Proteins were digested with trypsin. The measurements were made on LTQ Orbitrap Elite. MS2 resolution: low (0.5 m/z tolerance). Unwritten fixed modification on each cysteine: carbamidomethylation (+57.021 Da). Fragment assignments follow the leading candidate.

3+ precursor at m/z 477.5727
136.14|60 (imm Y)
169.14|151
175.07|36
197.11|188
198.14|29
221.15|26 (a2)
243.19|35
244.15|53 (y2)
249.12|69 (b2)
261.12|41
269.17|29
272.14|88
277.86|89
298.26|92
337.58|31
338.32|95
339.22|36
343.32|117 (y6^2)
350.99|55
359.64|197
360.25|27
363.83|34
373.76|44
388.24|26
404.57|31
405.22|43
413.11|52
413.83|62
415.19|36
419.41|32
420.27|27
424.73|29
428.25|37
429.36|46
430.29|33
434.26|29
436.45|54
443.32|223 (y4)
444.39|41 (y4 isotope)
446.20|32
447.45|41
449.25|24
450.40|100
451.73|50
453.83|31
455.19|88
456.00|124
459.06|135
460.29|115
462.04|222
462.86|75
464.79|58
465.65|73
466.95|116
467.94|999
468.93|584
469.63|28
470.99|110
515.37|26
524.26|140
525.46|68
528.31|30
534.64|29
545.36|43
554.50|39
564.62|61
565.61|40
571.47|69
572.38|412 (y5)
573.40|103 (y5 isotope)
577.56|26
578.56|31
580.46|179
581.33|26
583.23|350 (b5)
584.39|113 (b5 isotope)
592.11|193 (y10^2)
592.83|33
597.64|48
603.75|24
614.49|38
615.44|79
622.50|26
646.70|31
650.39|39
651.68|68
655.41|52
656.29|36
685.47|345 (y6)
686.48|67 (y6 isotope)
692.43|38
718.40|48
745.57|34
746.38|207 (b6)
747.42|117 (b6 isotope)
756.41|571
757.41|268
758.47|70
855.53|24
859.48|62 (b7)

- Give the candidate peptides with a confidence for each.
  (-17.03)-QHGNYYLEAKPK
Match probability: 95%

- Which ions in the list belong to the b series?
  b2, b5, b6 and b7.

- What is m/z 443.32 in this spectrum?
  m/z: 443.32 | Ion: y4 | Description: the last 4 residues (AKPK), charge 1+